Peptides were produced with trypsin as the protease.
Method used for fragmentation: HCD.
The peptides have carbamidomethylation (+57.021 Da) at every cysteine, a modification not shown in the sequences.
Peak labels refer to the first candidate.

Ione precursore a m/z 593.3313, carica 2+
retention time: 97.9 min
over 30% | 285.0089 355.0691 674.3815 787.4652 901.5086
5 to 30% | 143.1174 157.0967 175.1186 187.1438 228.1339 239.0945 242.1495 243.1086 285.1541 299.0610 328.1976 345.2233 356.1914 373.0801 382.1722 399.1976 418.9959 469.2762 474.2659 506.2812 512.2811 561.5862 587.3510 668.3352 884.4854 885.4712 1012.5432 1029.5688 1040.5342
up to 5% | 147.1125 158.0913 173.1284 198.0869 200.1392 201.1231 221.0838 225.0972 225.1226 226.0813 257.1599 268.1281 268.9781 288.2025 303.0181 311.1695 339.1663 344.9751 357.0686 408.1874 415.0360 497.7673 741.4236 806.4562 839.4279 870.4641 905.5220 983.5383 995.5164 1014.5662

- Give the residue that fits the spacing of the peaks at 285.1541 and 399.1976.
  The residue matching the gap of 114.0435 is asparagine (N), residue mass 114.0429.

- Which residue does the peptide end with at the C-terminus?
  Arginine, R.

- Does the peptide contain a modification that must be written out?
  Yes. Modification list: carbamylation on the N-terminus.

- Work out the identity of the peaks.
  175.12 (y1 +R), 288.20 (y2 +L), 345.22 (y3 +G), 474.27 (y4 +E), 587.35 (y5 +L), 674.38 (y6 +S), 787.47 (y7 +L), 901.51 (y8 +N), 1029.57 (y9 +Q), 157.10 (b1 +[Carbamyl]-L), 285.15 (b2 +Q), 399.20 (b3 +N), 512.28 (b4 +L), 158.09 (y1-NH3), 328.20 (y3-NH3), 884.49 (y8-NH3), 1012.54 (y9-NH3), 506.28 (y9-H2O(2+)), 268.13 (b2-NH3), 382.17 (b3-NH3), 257.16 (a2), 173.13 (int. LS-CO), 200.14 (int. NL-CO), 201.12 (int. LS), 228.13 (int. NL), 243.11 (int. QN), 356.19 (int. QNL)

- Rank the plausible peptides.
  #1 [Carbamyl]-LQNLSLEGLR (very high)

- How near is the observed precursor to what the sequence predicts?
  The error is -2.8 ppm, given a calculated m/z of 593.3329.